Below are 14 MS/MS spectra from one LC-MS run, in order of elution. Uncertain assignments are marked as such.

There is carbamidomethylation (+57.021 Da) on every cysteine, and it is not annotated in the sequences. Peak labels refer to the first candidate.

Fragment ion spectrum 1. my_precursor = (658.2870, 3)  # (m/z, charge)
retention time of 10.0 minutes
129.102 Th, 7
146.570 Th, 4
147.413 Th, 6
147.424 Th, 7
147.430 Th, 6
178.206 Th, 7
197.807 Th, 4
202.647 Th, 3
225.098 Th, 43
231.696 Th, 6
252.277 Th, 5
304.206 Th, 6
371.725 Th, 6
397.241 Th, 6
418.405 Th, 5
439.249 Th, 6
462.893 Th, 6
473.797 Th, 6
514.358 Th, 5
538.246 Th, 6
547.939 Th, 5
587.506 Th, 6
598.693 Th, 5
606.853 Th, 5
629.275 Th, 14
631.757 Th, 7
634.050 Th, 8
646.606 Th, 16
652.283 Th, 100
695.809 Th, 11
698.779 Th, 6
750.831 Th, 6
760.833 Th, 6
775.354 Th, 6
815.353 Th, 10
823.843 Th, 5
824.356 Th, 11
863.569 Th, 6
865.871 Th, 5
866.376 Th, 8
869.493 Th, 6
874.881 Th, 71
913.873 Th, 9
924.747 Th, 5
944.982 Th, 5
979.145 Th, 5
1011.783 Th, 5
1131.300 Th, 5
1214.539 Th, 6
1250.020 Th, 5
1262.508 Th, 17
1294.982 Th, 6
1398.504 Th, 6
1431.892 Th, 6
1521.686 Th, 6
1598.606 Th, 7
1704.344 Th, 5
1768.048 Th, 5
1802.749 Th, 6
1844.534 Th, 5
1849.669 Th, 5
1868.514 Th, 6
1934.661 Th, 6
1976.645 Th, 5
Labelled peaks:
y10	1262.508
y10++	631.757
y11++ +K	695.809
y13++ +EQ	824.356
y14++ +T	874.881
y15+++ +H	629.275
b2 +SH	225.098
b15++	913.873
y1-H2O	129.102
y12-H2O++	750.831
y13-H2O++	815.353
y14-H2O++	865.871
y14-NH3++	866.376
prec-H2O+++	652.283
Match: SHTEQKPNECHEYGEK
Confidence in the match: highly likely
Mass error: +0.5 ppm | Share of listed intensity explained: 52%

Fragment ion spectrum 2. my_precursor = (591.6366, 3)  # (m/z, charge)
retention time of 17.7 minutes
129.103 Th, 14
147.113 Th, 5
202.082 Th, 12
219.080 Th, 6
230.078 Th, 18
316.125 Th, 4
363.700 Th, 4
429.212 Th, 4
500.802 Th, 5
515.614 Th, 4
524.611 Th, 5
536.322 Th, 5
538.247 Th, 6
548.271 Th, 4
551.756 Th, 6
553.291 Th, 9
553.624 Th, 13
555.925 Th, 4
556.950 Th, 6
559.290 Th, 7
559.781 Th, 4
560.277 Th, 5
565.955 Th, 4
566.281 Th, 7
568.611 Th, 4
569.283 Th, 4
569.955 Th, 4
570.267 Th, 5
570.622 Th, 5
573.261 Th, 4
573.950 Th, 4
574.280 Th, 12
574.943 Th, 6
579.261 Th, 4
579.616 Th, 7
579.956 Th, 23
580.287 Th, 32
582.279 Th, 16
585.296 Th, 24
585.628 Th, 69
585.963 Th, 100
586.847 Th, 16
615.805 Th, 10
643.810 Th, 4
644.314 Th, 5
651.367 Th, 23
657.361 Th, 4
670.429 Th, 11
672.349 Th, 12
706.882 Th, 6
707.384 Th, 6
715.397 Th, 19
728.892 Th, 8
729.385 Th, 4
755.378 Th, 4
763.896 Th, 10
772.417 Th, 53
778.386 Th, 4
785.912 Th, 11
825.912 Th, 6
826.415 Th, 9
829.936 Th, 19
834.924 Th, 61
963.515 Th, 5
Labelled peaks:
y1 +K	147.113
y6	670.429
y9++ +AMK	500.802
y10++ +A	536.322
y11++ +T	586.847
y12++ +E	651.367
y13++ +Q	715.397
y14++ +N	772.417
y15++ +D	829.936
y15+++	553.624
b2 +ND	230.078
y1-H2O	129.103
y13-NH3++	706.882
y14-NH3++	763.896
a2	202.082
a3	316.125
prec-H2O+++	585.628
prec-NH3+++	585.963
y13-NH3++ isotope	707.384
Match: NDNQETAAMKPANLKK
Confidence in the match: almost certain
Mass error: -0.4 ppm | Share of listed intensity explained: 51%

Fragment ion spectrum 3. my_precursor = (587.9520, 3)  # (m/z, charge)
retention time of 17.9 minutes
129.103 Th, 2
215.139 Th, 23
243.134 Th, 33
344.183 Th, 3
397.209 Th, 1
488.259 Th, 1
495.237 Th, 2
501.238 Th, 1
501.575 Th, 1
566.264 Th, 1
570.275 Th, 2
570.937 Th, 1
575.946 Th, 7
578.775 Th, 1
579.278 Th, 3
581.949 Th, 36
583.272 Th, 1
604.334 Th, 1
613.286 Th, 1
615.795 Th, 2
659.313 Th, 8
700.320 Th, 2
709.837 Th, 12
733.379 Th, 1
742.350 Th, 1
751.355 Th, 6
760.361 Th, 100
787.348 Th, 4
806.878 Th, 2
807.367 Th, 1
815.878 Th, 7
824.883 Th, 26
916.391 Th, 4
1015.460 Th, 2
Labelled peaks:
y3 +SYK	397.209
y5 +SE	613.286
y6 +S	700.320
y7 +S	787.348
y8 +E	916.391
y9 +V	1015.460
y11++ +SK	615.795
y12++ +S	659.313
y13++ +T	709.837
y14++ +T	760.361
y15++ +E	824.883
b2 +IE	243.134
b3 +T	344.183
b9++	488.259
y1-H2O	129.103
y14-H2O++	751.355
y15-H2O++	815.878
a2	215.139
prec-H2O+++	581.949
Match: IETTSSKVESSSESYK
Confidence in the match: almost certain
Mass error: +1.5 ppm | Share of listed intensity explained: 91%

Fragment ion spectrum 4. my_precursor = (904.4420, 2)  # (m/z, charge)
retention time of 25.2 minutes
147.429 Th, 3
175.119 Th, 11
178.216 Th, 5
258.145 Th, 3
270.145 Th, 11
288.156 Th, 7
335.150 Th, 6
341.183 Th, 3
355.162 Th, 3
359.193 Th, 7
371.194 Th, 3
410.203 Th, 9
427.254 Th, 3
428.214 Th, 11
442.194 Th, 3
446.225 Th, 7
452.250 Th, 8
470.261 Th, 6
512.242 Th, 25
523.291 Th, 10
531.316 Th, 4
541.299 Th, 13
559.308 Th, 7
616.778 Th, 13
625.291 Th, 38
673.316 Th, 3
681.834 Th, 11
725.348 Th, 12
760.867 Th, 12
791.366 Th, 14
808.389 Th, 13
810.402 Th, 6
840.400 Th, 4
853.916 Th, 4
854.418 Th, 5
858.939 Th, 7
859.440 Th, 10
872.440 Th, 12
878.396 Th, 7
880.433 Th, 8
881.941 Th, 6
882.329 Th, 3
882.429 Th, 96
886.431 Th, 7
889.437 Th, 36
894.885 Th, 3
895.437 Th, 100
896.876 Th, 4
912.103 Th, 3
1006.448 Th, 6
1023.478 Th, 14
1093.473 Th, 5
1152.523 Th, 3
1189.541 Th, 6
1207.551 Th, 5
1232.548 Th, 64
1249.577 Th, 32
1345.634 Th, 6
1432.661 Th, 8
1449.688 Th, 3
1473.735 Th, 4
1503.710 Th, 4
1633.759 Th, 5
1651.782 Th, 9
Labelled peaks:
y1 +R	175.119
y2 +C	335.150
y6	808.389
y8 +QS	1023.478
y8++	512.242
y9 +E	1152.523
y10 +P	1249.577
y10++	625.291
y11++ +L	681.834
y12 +S	1449.688
y12++	725.348
y13++ +A	760.867
y14++ +V	810.402
y15++ +S	853.916
b3 +TSV	288.156
b4 +A	359.193
b5 +S	446.225
b6 +L	559.308
b14	1473.735
b15 +C	1633.759
y6-NH3	791.366
y7-NH3	878.396
y8-NH3	1006.448
y10-NH3	1232.548
y10-NH3++	616.778
y11-NH3	1345.634
y11-NH3++	673.316
y12-NH3	1432.661
y13-NH3	1503.710
b3-H2O	270.145
b4-H2O	341.183
b5-H2O	428.214
b6-H2O	541.299
a6	531.316
int(SVA)	258.145
int(PEQ)	355.162
int(PEQS)	442.194
y15++ isotope	854.418
Match: TSVASLPEQSPGYRCR
Confidence in the match: almost certain
Mass error: +0.6 ppm | Share of listed intensity explained: 52%

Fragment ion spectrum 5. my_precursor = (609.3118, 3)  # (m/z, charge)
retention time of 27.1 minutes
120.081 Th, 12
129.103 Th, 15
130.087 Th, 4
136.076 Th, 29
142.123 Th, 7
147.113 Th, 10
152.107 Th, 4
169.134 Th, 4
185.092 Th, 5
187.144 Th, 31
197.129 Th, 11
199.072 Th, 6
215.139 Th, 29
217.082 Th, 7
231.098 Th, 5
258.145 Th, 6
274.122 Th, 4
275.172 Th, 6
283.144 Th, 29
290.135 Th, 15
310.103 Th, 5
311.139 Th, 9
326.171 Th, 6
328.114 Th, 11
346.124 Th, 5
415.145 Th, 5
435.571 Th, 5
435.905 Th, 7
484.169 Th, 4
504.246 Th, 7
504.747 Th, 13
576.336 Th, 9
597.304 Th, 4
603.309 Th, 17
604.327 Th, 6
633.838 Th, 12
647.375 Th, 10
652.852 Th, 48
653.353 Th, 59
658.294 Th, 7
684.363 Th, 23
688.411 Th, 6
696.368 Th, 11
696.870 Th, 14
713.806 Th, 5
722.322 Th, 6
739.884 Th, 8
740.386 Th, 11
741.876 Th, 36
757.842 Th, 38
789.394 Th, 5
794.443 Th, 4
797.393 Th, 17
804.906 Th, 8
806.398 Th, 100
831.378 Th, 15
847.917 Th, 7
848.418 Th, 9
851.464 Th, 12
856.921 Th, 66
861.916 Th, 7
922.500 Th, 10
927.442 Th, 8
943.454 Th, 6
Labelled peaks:
y1 +K	147.113
y2 +Q	275.172
y5 +STL	576.336
y6 +A	647.375
y7 +F	794.443
y8 +G	851.464
y9 +A	922.500
y12++ +SEK	633.838
y13++ +T	684.363
y14++ +D	741.876
y15++ +E	806.398
y16++ +T	856.921
b2 +LT	215.139
y1-H2O	129.103
y1-NH3	130.087
y2-NH3	258.145
y15-H2O++	797.393
y16-H2O++	847.917
b2-H2O	197.129
b3-H2O	326.171
a2	187.144
prec-H2O+++	603.309
int(DT-H2O)	199.072
int(DT)	217.082
int(TE)	231.098
int(TED-H2O)	328.114
int(TED)	346.124
imm F	120.081
y16-H2O++ isotope	848.418
Match: LTEDTSEKAGFASTLQK
Confidence in the match: almost certain
Mass error: +1.7 ppm | Share of listed intensity explained: 54%

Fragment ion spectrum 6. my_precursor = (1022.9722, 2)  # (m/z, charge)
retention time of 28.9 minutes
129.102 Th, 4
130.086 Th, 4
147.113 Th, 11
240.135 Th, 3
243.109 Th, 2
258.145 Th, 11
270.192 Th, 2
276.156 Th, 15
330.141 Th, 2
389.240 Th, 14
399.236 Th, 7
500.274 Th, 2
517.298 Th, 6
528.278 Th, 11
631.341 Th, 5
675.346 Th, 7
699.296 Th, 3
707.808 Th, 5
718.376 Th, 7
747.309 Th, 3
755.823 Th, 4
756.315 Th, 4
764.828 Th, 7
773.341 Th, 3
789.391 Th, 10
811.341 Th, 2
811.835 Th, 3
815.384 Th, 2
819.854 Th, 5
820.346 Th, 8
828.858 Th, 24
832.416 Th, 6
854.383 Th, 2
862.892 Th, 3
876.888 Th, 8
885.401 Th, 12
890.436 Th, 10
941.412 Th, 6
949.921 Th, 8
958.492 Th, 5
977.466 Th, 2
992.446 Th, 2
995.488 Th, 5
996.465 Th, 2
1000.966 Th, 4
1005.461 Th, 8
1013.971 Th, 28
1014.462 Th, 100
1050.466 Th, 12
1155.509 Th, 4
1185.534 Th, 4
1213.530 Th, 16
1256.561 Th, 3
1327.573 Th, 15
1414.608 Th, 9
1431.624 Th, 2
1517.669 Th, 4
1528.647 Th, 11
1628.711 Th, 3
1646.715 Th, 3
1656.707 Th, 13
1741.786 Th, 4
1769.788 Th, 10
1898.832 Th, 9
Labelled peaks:
y1 +K	147.113
y2 +E	276.156
y3 +L	389.240
y4 +Q	517.298
y5 +N	631.341
y6 +S	718.376
y7 +N	832.416
y8 +Y	995.488
y9 +C	1155.509
y10 +T	1256.561
y12 +FN	1517.669
y13 +E	1646.715
b2 +RL	270.192
b3 +E	399.236
b4 +E	528.278
b5 +F	675.346
b6 +N	789.391
b7 +T	890.436
b8 +C	1050.466
b9 +Y	1213.530
b10 +N	1327.573
b11 +S	1414.608
b11++	707.808
b12 +N	1528.647
b12++	764.828
b13 +Q	1656.707
b13++	828.858
b14 +L	1769.788
b14++	885.401
b15 +E	1898.832
b15++	949.921
y1-H2O	129.102
y1-NH3	130.086
y2-H2O	258.145
y4-NH3	500.274
y7-NH3	815.384
y8-H2O	977.466
y13-H2O	1628.711
b11-NH3++	699.296
b12-H2O++	755.823
b12-NH3++	756.315
b13-H2O++	819.854
b13-NH3++	820.346
b14-NH3++	876.888
b15-NH3++	941.412
a9	1185.534
a14	1741.786
prec-H2O++	1013.971
prec-NH3++	1014.462
int(NQ)	243.109
int(SNQ)	330.141
Match: RLEEFNTCYNSNQLEK
Confidence in the match: almost certain
Mass error: -1.1 ppm | Share of listed intensity explained: 92%

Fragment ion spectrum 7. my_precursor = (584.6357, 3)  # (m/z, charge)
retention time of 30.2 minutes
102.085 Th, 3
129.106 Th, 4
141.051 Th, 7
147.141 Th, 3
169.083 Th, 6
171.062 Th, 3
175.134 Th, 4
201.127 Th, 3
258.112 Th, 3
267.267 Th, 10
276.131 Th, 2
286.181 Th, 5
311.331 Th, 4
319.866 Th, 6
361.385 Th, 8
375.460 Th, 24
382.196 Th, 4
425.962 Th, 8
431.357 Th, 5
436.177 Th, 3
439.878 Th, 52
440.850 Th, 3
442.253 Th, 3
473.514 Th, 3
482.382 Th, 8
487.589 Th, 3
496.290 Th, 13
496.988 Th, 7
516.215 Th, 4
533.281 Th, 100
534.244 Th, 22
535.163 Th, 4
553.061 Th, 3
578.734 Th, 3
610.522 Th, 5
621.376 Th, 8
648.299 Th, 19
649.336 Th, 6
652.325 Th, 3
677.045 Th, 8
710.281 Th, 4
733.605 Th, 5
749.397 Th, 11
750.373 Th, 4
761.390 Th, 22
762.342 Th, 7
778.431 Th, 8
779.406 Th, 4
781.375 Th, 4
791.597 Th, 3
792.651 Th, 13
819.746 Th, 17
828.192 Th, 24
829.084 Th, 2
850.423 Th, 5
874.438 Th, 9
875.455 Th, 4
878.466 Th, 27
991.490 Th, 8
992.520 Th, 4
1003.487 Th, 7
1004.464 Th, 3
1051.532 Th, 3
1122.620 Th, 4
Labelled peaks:
y7	874.438
y8 +E	1003.487
b8	749.397
y4-NH3	516.215
b6-NH3	533.281
Match: PAGRPAAQELLDPCTR
Confidence in the match: about even

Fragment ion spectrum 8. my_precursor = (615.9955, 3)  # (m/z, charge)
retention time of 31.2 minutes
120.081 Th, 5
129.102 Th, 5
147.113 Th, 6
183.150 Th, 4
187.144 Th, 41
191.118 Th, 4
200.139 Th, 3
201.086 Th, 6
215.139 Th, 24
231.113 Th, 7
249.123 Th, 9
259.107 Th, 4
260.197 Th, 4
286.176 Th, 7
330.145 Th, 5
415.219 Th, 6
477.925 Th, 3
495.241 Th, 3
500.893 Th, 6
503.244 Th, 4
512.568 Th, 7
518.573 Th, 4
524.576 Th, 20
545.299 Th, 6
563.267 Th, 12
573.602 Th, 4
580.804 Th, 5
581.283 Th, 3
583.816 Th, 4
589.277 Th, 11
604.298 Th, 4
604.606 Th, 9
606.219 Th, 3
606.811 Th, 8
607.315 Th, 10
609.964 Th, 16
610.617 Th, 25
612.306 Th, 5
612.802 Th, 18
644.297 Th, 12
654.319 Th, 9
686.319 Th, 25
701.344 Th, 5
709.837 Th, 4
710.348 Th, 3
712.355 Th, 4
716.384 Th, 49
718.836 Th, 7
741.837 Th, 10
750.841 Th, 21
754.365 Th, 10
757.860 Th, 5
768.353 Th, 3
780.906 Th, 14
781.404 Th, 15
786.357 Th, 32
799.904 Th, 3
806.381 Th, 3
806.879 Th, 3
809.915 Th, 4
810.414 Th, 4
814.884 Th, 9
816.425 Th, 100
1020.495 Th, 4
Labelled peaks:
y1 +K	147.113
y13++	716.384
y14++ +E	780.906
y15++ +A	816.425
b2 +TL	215.139
b3 +A	286.176
b4 +E	415.219
y1-H2O	129.102
a2	187.144
y14++ isotope	781.404
Match: TLAEPLVQRGAEGDVYK
Confidence in the match: highly likely
Mass error: +0.8 ppm | Share of listed intensity explained: 39%

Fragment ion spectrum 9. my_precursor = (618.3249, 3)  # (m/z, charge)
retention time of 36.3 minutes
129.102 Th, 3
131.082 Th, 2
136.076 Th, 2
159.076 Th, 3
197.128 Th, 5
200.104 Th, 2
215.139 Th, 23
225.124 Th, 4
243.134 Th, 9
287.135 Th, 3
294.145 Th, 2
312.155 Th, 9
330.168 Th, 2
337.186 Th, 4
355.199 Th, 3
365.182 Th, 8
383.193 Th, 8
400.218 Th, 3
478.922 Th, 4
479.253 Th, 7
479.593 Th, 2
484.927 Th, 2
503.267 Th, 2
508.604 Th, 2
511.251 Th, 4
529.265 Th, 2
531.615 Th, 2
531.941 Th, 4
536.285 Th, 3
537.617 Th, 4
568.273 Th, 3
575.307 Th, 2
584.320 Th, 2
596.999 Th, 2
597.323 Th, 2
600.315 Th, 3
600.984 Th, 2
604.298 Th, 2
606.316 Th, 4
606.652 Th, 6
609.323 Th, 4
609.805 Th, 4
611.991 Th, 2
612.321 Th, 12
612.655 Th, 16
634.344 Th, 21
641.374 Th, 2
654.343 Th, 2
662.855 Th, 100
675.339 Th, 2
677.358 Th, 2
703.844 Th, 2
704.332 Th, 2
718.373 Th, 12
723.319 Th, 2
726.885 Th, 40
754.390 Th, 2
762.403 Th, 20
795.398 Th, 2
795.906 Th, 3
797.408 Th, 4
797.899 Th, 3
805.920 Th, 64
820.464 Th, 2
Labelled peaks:
y8++	536.285
y10++ +PV	634.344
y11++ +G	662.855
y12++ +Q	726.885
y13++ +A	762.403
y13+++	508.604
y14++ +S	805.920
y14+++	537.617
y15+++ +L	575.307
b2 +EL	243.134
b3 +S	330.168
b5 +AQ	529.265
y11-NH3++	654.343
y12-NH3++	718.373
b2-H2O	225.124
b3-H2O	312.155
b4-H2O	383.193
b5-H2O	511.251
b6-H2O	568.273
a2	215.139
prec-H2O+++	612.321
prec-NH3+++	612.655
int(SA-CO)	131.082
int(SA)	159.076
int(PV)	197.128
int(AQ)	200.104
int(SAQ)	287.135
int(LSAQ)	400.218
Match: ELSAQGPVAWFHAQRR
Confidence in the match: highly likely
Mass error: +2.0 ppm | Share of listed intensity explained: 79%

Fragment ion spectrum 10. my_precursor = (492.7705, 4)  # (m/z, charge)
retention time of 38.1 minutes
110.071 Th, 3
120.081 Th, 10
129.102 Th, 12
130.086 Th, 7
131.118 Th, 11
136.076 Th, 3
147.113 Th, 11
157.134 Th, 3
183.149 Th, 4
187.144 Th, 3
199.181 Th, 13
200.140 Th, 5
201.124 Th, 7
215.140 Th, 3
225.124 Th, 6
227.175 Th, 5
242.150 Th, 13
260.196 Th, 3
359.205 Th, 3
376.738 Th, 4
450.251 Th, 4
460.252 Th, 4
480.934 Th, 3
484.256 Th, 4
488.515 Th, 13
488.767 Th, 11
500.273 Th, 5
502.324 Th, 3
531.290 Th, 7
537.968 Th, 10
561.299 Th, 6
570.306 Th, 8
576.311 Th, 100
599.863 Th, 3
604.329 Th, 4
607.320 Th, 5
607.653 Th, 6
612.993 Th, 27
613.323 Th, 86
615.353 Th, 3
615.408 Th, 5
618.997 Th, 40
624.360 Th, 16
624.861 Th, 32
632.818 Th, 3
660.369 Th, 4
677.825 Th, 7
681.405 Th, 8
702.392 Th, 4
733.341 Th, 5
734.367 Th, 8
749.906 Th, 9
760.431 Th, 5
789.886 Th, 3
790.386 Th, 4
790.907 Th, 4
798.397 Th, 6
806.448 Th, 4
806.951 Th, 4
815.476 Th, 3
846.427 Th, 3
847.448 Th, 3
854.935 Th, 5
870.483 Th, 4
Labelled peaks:
y1 +K	147.113
y2 +L	260.196
y3++ +I	187.144
y4 +E	502.324
y5 +L	615.408
y6++ +H	376.738
y12++	749.906
y12+++	500.273
y13++ +L	806.448
y13+++	537.968
y14+++ +D	576.311
y15+++ +Q	618.997
b2 +LQ	242.150
b13++	798.397
b14++ +I	854.935
y1-H2O	129.102
y1-NH3	130.086
b2-NH3	225.124
b13-NH3++	789.886
b14-NH3++	846.427
prec-NH3++++	488.515
int(IL-CO)	199.181
int(LT)	215.140
int(IL)	227.175
imm H	110.071
prec-NH3++++ isotope	488.767
b13-NH3++ isotope	790.386
y13++ isotope	806.951
Match: LQDLTLRCTDHLEILK
Confidence in the match: almost certain
Mass error: +1.0 ppm | Share of listed intensity explained: 49%

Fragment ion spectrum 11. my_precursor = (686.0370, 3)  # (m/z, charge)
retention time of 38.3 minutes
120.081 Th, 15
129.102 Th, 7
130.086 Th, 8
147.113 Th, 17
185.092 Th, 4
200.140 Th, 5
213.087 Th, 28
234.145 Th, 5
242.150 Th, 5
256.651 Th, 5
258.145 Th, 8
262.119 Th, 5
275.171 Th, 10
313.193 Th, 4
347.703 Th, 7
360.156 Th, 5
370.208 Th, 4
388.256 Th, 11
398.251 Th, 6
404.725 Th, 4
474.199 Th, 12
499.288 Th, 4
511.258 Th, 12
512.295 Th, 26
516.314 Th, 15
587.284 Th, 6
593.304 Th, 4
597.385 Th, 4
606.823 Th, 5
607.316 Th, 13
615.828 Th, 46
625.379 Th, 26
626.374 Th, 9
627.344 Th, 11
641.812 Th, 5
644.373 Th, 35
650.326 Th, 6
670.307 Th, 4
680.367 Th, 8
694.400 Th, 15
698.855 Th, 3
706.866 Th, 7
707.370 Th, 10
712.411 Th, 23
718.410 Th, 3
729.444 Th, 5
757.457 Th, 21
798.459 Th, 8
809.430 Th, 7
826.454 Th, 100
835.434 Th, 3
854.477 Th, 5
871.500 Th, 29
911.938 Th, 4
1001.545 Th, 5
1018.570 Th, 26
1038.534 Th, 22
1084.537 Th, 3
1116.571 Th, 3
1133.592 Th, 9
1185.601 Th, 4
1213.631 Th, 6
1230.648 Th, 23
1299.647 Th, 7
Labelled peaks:
y1 +K	147.113
y2 +Q	275.171
y3 +L	388.256
y4 +Q	516.314
y5 +Q	644.373
y6 +I	757.457
y7 +N	871.500
y8 +F	1018.570
y9 +D	1133.592
y10 +P	1230.648
y10++	615.828
b3 +RQL	398.251
b4 +N	512.295
b4++	256.651
b5 +L	625.379
b5++	313.193
b6 +S	712.411
b7 +N	826.454
b9 +PD	1038.534
b10 +F	1185.601
b10++	593.304
b11 +N	1299.647
b11++	650.326
b12++ +I	706.866
y1-H2O	129.102
y1-NH3	130.086
y2-NH3	258.145
y4-NH3	499.288
y5-NH3	627.344
y7-NH3	854.477
y8-NH3	1001.545
y9-NH3	1116.571
y10-NH3	1213.631
y10-H2O++	606.823
y10-NH3++	607.316
b6-H2O	694.400
b6-H2O++	347.703
b7-NH3	809.430
b7-H2O++	404.725
b9-NH3++	511.258
b11-NH3++	641.812
a5	597.385
a7	798.459
prec-NH3+++	680.367
int(PD-CO)	185.092
int(PD)	213.087
int(QL)	242.150
int(FN)	262.119
int(PDF)	360.156
int(IQQ)	370.208
int(NPDF)	474.199
int(PDFNI)	587.284
imm F	120.081
b12++ isotope	707.370
Match: RQLNLSNPDFNIQQLQK
Confidence in the match: almost certain
Mass error: +1.5 ppm | Share of listed intensity explained: 94%

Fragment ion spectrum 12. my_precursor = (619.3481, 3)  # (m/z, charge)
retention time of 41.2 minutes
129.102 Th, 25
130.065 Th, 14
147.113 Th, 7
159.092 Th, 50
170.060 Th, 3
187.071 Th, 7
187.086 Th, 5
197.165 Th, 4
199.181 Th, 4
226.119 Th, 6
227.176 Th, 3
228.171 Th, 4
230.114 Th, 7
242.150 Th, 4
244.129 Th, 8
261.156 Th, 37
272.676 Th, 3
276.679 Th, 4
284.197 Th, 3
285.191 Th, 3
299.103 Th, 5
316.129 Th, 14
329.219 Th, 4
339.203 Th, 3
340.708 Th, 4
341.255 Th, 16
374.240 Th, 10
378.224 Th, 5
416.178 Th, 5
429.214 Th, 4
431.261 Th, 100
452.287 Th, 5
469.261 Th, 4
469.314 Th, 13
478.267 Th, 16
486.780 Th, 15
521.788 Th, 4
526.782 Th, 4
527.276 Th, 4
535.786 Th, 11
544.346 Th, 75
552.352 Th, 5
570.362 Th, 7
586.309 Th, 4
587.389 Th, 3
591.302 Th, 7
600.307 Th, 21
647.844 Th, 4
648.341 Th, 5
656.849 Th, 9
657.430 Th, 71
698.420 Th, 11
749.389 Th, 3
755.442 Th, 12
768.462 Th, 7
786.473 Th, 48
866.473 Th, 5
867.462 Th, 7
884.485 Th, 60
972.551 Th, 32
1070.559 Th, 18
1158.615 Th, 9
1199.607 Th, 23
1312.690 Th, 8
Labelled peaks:
y1 +K	147.113
y2 +N	261.156
y3 +I	374.240
y4 +G	431.261
y5 +L	544.346
y5++	272.676
y6 +L	657.430
y6++	329.219
y7 +E	786.473
y8 +W	972.551
y8++	486.780
y10 +GE	1158.615
b2 +KV	228.171
b3 +I	341.255
b4 +Q	469.314
b5 +T	570.362
b6 +Q	698.420
b7 +G	755.442
b7++	378.224
b8 +E	884.485
b9 +W	1070.559
b9++	535.786
b10 +E	1199.607
b10++	600.307
b11 +L	1312.690
b11++	656.849
y1-H2O	129.102
y2-NH3	244.129
y7-H2O	768.462
y8-NH3++	478.267
y13-H2O++	749.389
b4-NH3	452.287
b5-H2O	552.352
b5-H2O++	276.679
b6-H2O++	340.708
b8-H2O	866.473
b8-NH3	867.462
b9-H2O++	526.782
b9-NH3++	527.276
b10-H2O++	591.302
b11-H2O++	647.844
b11-NH3++	648.341
int(GE)	187.071
int(LL-CO)	199.181
int(LL)	227.176
int(QT)	230.114
int(IQ)	242.150
int(LLG)	284.197
int(EW)	316.129
int(TQGE)	416.178
int(WEL)	429.214
imm W	159.092
Match: KVIQTQGEWELLGINK
Confidence in the match: almost certain
Mass error: +1.1 ppm | Share of listed intensity explained: 93%

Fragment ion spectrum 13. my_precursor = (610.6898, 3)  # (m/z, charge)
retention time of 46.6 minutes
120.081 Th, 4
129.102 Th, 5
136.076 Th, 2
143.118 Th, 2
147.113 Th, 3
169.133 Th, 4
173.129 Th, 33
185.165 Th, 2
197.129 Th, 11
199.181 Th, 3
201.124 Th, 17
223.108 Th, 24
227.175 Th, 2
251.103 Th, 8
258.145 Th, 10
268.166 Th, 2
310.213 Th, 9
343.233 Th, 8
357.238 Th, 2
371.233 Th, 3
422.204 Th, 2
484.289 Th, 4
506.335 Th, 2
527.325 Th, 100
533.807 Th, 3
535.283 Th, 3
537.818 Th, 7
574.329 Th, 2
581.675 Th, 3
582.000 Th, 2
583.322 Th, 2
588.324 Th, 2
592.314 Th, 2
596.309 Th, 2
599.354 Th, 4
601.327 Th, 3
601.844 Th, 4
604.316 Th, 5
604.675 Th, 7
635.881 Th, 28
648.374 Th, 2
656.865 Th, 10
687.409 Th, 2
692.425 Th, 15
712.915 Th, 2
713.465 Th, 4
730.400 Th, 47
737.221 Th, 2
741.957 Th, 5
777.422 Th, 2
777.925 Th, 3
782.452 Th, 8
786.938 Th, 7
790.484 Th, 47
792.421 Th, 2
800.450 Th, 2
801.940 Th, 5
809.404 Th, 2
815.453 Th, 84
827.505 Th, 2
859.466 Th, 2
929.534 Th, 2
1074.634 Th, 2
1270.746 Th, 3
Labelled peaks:
y1 +K	147.113
y10	1074.634
y10++	537.818
y12 +PV	1270.746
y12++	635.881
y13++ +I	692.425
y14++ +V	741.957
y15++ +P	790.484
y15+++	527.325
b2 +SY	251.103
y1-H2O	129.102
y2-NH3	258.145
y3-NH3	371.233
a2	223.108
int(PVI)	310.213
int(PVIPV)	506.335
imm F	120.081
imm Y	136.076
Match: SYPVIPVPSKGFGLLQK
Confidence in the match: highly likely
Mass error: +1.3 ppm | Share of listed intensity explained: 46%

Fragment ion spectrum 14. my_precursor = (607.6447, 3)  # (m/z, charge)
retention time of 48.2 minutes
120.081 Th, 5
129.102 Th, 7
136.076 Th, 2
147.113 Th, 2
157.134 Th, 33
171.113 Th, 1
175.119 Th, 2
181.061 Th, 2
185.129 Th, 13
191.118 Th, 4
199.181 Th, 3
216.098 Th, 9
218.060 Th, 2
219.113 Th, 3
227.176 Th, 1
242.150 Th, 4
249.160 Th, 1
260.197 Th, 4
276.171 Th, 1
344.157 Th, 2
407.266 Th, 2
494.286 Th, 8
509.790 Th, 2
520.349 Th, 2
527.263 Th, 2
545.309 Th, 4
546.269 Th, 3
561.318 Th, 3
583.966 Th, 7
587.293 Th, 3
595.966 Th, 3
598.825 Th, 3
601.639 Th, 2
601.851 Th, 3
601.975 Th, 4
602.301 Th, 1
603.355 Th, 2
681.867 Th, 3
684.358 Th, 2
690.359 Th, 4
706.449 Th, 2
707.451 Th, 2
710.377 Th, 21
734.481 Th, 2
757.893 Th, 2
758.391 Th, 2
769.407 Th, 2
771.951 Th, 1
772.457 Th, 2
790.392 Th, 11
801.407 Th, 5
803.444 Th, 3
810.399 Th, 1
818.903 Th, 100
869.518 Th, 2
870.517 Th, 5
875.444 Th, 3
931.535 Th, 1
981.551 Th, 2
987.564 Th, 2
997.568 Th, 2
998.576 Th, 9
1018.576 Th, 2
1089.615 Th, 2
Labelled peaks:
y1 +R	175.119
y4 +CLI	561.318
y5 +E	690.359
y6 +I	803.444
y7 +K	931.535
y8 +S	1018.576
y8++	509.790
y9 +A	1089.615
y9++	545.309
y10++ +I	601.851
y11++ +C	681.867
y12++ +G	710.377
y13++ +C	790.392
y13+++	527.263
y14++ +G	818.903
y14+++	546.269
y15++ +L	875.444
y15+++	583.966
b2 +AL	185.129
b3 +G	242.150
a2	157.134
prec-H2O+++	601.639
prec-NH3+++	601.975
int(LG)	171.113
int(LI-CO)	199.181
int(GC)	218.060
int(LI)	227.176
Match: ALGCGCIASKIECLIR
Confidence in the match: almost certain
Mass error: +0.9 ppm | Share of listed intensity explained: 68%

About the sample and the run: The sample: run type: standard. Spectra were acquired by HCD fragmentation. Material: synthetic peptides.